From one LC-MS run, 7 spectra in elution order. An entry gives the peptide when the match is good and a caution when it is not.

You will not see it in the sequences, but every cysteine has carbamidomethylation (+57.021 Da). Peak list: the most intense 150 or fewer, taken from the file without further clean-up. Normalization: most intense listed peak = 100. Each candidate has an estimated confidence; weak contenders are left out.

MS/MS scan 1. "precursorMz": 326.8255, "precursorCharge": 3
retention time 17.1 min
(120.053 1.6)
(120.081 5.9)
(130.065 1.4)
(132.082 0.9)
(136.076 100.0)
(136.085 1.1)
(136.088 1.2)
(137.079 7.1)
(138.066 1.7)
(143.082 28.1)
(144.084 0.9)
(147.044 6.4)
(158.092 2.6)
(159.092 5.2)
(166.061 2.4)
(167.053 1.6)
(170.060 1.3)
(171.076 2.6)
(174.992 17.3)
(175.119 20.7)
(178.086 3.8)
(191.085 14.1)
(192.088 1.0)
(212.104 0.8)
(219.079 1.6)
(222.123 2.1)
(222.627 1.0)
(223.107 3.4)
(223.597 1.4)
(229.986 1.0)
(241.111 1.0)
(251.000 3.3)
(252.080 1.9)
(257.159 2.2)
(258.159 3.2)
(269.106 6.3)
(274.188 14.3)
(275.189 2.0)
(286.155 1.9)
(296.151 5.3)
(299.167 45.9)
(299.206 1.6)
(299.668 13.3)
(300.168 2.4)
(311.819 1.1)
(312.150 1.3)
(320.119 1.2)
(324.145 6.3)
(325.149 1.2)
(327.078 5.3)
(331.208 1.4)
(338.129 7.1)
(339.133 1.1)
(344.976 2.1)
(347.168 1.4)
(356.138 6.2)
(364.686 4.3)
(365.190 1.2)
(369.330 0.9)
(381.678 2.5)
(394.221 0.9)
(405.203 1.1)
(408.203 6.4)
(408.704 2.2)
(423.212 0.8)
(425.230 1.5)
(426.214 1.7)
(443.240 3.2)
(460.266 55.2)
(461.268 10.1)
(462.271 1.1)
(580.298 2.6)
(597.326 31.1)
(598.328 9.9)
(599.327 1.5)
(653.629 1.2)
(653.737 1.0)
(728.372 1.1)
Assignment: YAM(+15.99)HWVR
Conf.: confident
Lower-ranked matches: -
Theoretical neutral mass: 977.4542 Da
Cleavage: one end was not made by the enzyme
Peak assignments: 136.076 is imm(Y), 137.079 is imm(Y) isotope, 158.092 is y1-NH3, 159.092 is imm(W), 175.119 is y1, 191.085 is AM(+15.99)-CO internal, 192.088 is AM(+15.99)-CO internal isotope, 219.079 is AM(+15.99) internal, 222.123 is y3-NH3++, 222.627 is y3-NH3++ isotope, 257.159 is y2-NH3, 258.159 is WV-CO internal, 274.188 is y2, 275.189 is y2 isotope, 286.155 is WV internal, 296.151 is HW-CO internal, 299.167 is y4++, 299.668 is y4++ isotope, 300.168 is y4++ 2nd isotope, 324.145 is HW internal, 325.149 is HW internal isotope, 356.138 is AM(+15.99)H internal, 408.203 is y6++, 408.704 is y6++ isotope, 423.212 is HWV internal, 443.240 is y3-NH3, 460.266 is y3, 461.268 is y3 isotope, 462.271 is y3 2nd isotope, 580.298 is y4-NH3, 597.326 is y4, 598.328 is y4 isotope, 599.327 is y4 2nd isotope

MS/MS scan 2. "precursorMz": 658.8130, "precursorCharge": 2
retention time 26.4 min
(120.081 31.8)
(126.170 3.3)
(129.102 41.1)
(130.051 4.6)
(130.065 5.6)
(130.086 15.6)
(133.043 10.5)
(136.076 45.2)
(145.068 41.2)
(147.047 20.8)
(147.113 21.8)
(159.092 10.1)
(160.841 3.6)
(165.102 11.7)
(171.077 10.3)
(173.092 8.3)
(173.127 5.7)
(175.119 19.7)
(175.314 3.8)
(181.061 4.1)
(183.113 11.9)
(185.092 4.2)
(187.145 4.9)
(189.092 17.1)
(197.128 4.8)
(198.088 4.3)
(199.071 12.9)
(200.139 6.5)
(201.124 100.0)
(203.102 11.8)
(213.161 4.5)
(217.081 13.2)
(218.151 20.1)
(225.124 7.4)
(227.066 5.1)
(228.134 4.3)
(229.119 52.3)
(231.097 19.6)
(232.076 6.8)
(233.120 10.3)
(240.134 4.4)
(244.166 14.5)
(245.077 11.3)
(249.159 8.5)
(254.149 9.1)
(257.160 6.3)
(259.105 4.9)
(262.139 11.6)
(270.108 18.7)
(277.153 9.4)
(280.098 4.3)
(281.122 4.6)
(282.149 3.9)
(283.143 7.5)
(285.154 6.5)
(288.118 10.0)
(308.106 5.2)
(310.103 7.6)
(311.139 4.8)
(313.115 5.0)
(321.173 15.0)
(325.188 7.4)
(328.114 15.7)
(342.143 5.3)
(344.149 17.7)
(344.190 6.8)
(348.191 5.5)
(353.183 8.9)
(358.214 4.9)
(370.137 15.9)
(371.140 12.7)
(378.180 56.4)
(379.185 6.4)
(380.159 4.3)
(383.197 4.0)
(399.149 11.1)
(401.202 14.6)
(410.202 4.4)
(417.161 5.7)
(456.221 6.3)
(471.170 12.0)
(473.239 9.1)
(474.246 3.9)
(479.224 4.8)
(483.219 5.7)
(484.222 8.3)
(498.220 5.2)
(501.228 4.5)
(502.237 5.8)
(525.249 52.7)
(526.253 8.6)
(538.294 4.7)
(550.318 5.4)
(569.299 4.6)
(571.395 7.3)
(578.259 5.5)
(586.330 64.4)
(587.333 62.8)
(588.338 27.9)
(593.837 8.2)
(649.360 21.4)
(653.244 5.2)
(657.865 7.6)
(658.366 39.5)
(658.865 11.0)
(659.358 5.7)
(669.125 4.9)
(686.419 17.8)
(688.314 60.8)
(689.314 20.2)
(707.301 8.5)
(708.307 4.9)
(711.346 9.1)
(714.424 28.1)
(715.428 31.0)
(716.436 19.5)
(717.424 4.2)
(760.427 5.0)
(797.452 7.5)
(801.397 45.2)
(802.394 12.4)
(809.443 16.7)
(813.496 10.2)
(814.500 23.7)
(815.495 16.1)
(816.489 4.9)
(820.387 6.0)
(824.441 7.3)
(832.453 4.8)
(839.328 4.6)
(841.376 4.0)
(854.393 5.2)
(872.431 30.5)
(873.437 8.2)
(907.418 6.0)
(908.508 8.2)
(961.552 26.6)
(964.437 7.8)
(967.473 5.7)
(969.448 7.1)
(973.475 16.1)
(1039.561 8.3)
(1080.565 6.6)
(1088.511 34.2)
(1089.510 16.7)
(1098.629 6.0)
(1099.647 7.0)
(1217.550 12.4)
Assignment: Q(-17.03)LGAGSIEECAAK
Conf.: doubtful
Lower-ranked matches: -
Peak assignments: 129.102 is y1-H2O, 130.086 is y1-NH3, 133.043 is imm(C(cam)), 147.113 is y1, 197.128 is a2, 200.139 is y2-H2O, 201.124 is y2-NH3, 218.151 is y2, 225.124 is b2, 254.149 is a3, 282.149 is b3, 325.188 is a4, 353.183 is b4, 410.202 is b5, 479.224 is b6-H2O, 578.259 is y5, 707.301 is y6, 708.307 is y6 isotope, 820.387 is y7, 907.418 is y8, 964.437 is y9

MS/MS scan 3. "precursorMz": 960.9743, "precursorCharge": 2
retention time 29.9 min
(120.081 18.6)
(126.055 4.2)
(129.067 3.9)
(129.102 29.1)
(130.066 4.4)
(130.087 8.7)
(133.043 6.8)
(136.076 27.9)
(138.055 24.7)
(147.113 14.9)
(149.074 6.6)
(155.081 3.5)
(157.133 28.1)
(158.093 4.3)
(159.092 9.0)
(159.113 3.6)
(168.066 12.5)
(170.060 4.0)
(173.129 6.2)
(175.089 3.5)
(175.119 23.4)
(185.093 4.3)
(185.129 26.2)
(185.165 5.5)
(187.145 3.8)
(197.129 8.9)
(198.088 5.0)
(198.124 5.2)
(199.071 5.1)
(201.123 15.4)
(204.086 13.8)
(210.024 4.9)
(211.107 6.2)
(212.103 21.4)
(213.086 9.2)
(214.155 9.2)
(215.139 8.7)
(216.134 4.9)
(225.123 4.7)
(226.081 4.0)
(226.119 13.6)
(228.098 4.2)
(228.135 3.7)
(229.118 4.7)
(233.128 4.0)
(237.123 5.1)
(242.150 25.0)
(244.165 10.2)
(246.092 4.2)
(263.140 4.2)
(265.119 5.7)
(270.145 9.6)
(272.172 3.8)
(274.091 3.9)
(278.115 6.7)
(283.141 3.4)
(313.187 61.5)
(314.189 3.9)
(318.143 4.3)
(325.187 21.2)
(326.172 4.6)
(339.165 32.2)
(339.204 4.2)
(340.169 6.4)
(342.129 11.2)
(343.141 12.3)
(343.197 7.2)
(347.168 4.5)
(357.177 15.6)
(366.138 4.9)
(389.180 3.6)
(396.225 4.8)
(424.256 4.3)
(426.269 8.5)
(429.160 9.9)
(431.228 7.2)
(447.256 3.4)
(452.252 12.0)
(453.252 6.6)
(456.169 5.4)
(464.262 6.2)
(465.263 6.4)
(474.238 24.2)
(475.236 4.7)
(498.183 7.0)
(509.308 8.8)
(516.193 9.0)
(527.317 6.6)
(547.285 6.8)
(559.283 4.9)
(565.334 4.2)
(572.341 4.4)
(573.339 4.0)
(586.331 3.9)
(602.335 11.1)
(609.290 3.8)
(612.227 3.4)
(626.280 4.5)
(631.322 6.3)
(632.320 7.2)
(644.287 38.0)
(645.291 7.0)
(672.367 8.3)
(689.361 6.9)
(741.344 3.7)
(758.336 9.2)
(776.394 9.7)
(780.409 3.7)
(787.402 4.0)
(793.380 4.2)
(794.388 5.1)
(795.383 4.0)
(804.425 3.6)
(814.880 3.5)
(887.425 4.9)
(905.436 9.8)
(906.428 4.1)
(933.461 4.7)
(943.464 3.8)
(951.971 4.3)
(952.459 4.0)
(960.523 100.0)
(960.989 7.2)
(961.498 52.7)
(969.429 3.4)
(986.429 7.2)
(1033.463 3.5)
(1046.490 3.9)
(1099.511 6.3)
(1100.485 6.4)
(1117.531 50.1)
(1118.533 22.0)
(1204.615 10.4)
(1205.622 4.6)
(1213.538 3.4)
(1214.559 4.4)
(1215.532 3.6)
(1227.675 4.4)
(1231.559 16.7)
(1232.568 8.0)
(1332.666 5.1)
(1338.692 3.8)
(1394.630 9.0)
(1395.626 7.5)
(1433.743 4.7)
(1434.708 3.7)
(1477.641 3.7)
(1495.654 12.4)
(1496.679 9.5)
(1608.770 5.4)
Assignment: AIQLTYNPDESSKPNMI
Conf.: confident
Lower-ranked matches: -
Theoretical neutral mass: 1919.9299 Da
Protein's organism: Homo sapiens
Cleavage: one end was not made by the enzyme
Peak assignments: 136.076 is imm(Y), 157.133 is a2, 185.129 is b2, 263.140 is y2, 313.187 is b3, 314.189 is b3 isotope, 325.187 is QLT-H2O internal, 342.129 is PDE internal, 343.141 is PNM internal, 343.197 is QLT internal, 426.269 is b4, 429.160 is PDES internal, 456.169 is NPDE internal, 474.238 is y4, 509.308 is b5-H2O, 516.193 is PDESS internal, 527.317 is b5, 602.335 is y5, 644.287 is PDESSK internal, 645.291 is PDESSK internal isotope, 672.367 is b6-H2O, 689.361 is y6, 776.394 is y7, 787.402 is b7-NH3, 804.425 is b7, 887.425 is y8-H2O, 905.436 is y8, 951.971 is precursor-H2O++, 952.459 is precursor-NH3++, 1099.511 is y10-H2O, 1100.485 is y10-NH3, 1117.531 is y10, 1118.533 is y10 isotope, 1213.538 is y11-H2O, 1214.559 is b11-H2O, 1215.532 is b11-NH3, 1231.559 is y11, 1232.568 is y11 isotope, 1394.630 is y12, 1395.626 is y12 isotope, 1477.641 is y13-H2O, 1495.654 is y13, 1608.770 is y14

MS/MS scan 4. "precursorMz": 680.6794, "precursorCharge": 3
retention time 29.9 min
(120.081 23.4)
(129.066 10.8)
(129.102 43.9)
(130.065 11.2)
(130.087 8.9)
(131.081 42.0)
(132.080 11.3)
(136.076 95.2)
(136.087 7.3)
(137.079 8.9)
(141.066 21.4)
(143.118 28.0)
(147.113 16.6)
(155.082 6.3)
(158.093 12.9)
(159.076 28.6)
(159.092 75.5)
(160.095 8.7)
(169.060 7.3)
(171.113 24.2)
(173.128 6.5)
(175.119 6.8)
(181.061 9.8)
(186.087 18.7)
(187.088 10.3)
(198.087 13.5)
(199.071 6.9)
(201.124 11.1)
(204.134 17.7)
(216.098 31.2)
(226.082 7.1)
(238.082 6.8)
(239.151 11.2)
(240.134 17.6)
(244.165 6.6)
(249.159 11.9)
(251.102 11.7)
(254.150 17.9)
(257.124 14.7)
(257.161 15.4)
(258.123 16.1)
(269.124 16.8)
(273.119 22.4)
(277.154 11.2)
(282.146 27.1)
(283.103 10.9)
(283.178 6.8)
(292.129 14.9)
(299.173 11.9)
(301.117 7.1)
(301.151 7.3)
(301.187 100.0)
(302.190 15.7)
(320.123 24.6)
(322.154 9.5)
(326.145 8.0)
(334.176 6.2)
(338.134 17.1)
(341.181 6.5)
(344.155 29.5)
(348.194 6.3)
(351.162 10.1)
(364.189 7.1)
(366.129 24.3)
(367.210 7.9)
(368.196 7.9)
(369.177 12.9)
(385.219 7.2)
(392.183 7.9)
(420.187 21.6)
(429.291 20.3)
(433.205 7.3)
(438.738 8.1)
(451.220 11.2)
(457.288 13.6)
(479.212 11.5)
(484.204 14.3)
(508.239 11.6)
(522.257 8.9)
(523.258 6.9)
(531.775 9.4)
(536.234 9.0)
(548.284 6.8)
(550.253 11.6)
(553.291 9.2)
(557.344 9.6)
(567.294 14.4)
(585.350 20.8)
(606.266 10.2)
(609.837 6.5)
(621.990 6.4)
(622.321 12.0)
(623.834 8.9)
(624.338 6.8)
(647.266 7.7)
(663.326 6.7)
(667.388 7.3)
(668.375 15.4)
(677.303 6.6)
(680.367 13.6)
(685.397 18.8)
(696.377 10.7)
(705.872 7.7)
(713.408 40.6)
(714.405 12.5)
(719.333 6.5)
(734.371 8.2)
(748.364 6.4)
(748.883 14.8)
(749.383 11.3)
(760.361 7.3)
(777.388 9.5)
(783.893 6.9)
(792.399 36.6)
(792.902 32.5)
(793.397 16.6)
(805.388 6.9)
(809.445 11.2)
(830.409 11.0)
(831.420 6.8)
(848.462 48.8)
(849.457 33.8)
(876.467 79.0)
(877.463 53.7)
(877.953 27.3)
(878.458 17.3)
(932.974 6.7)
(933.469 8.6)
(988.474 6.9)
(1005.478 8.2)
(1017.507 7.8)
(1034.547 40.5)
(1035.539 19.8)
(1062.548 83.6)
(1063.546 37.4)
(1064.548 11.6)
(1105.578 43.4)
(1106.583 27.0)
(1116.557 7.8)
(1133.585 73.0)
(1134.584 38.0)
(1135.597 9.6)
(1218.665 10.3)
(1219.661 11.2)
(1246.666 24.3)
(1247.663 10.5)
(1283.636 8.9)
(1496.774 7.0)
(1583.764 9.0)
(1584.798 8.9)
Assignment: unknown

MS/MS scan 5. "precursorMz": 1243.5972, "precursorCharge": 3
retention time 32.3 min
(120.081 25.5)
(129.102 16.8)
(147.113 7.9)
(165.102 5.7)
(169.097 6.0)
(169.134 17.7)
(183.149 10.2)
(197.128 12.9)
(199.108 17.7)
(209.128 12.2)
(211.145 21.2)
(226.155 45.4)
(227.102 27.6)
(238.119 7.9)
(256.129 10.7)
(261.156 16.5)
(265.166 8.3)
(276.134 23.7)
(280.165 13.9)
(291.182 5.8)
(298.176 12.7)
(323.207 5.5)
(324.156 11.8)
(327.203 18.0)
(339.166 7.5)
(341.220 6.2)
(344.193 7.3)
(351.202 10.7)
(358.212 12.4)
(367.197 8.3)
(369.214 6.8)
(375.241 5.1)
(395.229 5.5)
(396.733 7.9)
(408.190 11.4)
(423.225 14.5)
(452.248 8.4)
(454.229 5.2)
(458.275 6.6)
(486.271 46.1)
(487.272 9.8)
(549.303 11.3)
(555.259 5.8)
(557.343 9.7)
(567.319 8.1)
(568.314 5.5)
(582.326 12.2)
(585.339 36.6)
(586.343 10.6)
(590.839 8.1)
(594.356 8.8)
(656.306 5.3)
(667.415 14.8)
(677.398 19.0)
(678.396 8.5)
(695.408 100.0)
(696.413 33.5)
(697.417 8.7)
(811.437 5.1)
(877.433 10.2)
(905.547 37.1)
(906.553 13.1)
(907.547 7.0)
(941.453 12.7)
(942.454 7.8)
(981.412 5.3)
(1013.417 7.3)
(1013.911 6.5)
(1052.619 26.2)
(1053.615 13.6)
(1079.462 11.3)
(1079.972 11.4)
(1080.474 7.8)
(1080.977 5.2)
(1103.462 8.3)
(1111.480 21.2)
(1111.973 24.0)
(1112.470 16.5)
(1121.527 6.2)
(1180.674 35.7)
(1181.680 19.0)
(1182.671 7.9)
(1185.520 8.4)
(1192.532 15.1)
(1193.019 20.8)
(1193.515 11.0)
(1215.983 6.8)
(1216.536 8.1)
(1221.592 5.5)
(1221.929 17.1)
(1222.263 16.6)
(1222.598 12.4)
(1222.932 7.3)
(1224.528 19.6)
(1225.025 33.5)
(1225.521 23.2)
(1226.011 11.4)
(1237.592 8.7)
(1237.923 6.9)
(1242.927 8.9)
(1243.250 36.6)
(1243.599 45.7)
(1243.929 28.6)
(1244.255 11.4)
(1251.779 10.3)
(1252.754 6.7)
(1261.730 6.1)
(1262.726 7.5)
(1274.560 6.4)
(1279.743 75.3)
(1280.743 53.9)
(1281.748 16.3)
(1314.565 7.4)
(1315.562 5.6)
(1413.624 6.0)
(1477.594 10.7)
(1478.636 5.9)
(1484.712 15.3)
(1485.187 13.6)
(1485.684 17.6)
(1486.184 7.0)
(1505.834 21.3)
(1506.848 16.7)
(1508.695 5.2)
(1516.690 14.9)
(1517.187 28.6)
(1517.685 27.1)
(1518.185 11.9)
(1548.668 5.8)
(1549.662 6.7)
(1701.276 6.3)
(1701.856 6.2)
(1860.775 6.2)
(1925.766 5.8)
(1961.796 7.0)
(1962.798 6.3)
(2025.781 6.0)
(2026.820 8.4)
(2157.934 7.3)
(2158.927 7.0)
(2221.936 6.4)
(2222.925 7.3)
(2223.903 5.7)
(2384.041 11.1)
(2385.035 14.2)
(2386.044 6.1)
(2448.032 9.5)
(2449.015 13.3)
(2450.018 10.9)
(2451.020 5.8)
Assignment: KPTPASIPLFQVPEPVTSCEAYEEDRETFM(+15.99)NK picked at isotope +2
Conf.: confident
Lower-ranked matches: -
Theoretical neutral mass: 3725.7593 Da
Protein's organism: Homo sapiens
Peak assignments: 120.081 is imm(F), 129.102 is y1-H2O, 147.113 is y1, 169.097 is PA internal, 169.134 is VP-CO internal, 183.149 is IP-CO internal, 197.128 is VP internal, 199.108 is PT internal, 209.128 is b2-NH3, 211.145 is IP internal, 226.155 is b2, 227.102 is PE internal, 238.119 is PAS-H2O internal, 256.129 is PAS internal, 261.156 is y2, 276.134 is FQ internal, 280.165 is SIP-H2O internal, 298.176 is SIP internal, 324.156 is PEP internal, 327.203 is b3, 344.193 is y3-CH4SO, 358.212 is PLF internal, 367.197 is PTPA internal, 369.214 is PASI internal, 396.733 is b8++, 408.190 is y3, 423.225 is VPEP internal, 454.229 is QVPE internal, 486.271 is PLFQ internal, 487.272 is PLFQ internal isotope, 555.259 is y4, 582.326 is b6, 585.339 is PLFQV internal, 586.343 is PLFQV internal isotope, 590.839 is b11++, 656.306 is y5, 667.415 is a7, 677.398 is b7-H2O, 678.396 is b7-H2O isotope, 695.408 is b7, 696.413 is b7 isotope, 697.417 is b7 2nd isotope, 905.547 is b9, 906.553 is b9 isotope, 941.453 is y7, 942.454 is y7 isotope, 981.412 is y16-CH4SO++, 1013.417 is y16++, 1013.911 is y16++ isotope, 1052.619 is b10, 1053.615 is b10 isotope, 1111.480 is y18++, 1111.973 is y18++ isotope, 1112.470 is y18++ 2nd isotope, 1121.527 is y9-CH4SO, 1180.674 is b11, 1181.680 is b11 isotope, 1185.520 is y9, 1221.592 is precursor-CH4SO+++, 1221.929 is precursor-CH4SO+++ isotope, 1222.263 is precursor-CH4SO+++ 2nd isotope, 1222.598 is precursor-CH4SO+++ 3rd isotope, 1224.528 is y20++, 1225.025 is y20++ isotope, 1225.521 is y20++ 2nd isotope, 1242.927 is precursor+++, 1261.730 is b12-H2O, 1262.726 is b12-NH3, 1279.743 is b12, 1280.743 is b12 isotope, 1281.748 is b12 2nd isotope, 1314.565 is y10, 1315.562 is y10 isotope, 1413.624 is y11-CH4SO, 1505.834 is b14, 1506.848 is b14 isotope, 1516.690 is y25++, 1517.187 is y25++ isotope, 1517.685 is y25++ 2nd isotope, 1518.185 is y25++ 3rd isotope, 1548.668 is y12, 1549.662 is y12 isotope, 1860.775 is y15-CH4SO, 2157.934 is y18-CH4SO, 2158.927 is y18-CH4SO isotope, 2221.936 is y18, 2222.925 is y18 isotope, 2384.041 is y20-CH4SO, 2385.035 is y20-CH4SO isotope, 2386.044 is y20-CH4SO 2nd isotope, 2448.032 is y20, 2449.015 is y20 isotope, 2450.018 is y20 2nd isotope, 2451.020 is y20 3rd isotope

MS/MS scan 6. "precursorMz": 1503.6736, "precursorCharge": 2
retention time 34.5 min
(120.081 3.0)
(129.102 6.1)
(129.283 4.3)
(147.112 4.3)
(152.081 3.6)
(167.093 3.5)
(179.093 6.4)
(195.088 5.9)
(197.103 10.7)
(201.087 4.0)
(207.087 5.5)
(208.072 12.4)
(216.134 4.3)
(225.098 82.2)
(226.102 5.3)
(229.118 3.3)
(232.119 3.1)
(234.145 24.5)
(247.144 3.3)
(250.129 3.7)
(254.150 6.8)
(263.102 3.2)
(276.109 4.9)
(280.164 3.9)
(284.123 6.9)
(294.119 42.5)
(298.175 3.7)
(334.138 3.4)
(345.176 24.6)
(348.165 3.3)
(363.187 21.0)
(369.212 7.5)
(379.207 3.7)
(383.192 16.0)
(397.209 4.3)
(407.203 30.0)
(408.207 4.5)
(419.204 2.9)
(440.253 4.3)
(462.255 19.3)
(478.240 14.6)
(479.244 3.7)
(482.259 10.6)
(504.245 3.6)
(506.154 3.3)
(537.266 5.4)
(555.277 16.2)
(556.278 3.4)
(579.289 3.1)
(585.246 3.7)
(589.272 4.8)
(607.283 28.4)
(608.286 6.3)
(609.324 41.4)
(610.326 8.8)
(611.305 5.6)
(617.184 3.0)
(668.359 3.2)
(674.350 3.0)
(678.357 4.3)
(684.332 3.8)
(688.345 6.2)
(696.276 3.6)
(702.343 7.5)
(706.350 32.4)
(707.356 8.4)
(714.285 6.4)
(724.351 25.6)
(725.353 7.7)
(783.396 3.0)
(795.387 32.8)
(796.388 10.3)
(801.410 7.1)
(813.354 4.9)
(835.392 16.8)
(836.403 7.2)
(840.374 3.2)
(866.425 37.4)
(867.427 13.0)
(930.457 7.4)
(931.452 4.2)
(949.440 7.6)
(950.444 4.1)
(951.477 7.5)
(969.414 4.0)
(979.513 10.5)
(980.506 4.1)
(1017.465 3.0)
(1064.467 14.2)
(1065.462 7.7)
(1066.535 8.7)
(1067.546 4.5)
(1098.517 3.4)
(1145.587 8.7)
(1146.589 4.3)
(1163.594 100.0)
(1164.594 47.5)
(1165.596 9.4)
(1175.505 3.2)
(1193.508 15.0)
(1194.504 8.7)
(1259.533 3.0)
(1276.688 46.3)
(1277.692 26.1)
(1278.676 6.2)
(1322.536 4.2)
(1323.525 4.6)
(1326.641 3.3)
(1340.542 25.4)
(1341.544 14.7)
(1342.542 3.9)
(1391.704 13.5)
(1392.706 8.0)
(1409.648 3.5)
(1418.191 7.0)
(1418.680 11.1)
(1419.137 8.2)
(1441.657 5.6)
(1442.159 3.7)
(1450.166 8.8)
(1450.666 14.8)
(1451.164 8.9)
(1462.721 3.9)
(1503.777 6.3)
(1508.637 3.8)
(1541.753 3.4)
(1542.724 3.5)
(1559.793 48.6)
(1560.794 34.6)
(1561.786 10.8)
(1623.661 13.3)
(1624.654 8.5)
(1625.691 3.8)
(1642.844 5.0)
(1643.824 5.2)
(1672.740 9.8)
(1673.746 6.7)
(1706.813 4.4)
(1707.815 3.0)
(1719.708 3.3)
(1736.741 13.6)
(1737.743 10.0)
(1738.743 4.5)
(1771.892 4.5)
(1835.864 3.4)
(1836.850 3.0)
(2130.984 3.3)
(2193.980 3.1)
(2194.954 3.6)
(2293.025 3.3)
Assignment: not identified

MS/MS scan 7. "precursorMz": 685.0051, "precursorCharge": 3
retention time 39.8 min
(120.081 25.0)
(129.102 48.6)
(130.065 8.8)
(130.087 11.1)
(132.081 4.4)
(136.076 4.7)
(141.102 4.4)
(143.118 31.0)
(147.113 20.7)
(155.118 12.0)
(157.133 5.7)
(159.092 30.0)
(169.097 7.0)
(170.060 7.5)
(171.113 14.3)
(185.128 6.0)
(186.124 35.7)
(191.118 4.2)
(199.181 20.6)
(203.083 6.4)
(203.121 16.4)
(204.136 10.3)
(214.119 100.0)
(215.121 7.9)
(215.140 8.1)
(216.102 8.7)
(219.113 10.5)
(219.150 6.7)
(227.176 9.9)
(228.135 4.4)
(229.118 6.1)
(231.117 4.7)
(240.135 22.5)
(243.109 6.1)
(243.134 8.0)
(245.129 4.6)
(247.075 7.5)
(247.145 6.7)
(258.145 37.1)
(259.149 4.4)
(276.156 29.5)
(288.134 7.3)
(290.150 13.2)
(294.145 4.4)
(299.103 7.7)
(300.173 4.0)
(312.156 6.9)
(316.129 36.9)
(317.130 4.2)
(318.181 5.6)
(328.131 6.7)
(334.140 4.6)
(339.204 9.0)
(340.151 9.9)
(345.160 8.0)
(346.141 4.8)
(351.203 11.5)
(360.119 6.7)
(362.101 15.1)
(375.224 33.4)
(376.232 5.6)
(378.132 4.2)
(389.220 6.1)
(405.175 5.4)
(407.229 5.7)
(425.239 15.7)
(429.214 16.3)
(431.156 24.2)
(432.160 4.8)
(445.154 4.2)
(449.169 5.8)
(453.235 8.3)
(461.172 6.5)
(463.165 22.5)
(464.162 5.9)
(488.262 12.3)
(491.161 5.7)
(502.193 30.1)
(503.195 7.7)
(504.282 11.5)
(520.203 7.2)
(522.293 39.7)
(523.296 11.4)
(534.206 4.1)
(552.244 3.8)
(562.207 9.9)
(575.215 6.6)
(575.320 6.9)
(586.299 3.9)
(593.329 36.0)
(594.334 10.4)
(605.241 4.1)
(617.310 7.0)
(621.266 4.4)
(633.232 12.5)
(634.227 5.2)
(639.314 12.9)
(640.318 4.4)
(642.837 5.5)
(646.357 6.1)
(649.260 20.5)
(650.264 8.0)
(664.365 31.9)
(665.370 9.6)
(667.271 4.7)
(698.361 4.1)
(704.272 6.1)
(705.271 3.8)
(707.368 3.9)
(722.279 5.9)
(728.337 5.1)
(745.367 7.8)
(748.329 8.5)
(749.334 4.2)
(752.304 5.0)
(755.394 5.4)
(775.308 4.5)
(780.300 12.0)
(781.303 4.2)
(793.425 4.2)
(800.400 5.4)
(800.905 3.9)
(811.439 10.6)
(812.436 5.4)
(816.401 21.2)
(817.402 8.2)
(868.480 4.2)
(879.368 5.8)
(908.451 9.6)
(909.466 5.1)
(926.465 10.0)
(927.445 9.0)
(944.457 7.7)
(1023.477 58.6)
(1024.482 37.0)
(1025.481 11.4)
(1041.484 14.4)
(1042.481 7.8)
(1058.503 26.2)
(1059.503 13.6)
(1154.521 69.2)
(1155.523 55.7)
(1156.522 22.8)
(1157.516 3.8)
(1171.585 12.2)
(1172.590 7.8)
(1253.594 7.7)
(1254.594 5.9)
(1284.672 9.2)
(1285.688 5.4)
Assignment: unidentified

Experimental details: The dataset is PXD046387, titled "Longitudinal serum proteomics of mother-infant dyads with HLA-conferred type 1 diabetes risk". Material from Homo sapiens was analysed. Serum diluted in 8 M urea, reduced (DTT), alkylated (IAA), trypsin digested, SepPak desalted; 500 ng on EASY-nLC 1200 with 40 cm C18 column, Q Exactive HF, data-dependent top-15 HCD. Proteins were digested with trypsin. The instrument in this experiment was Q Exactive HF; ions were fragmented by HCD.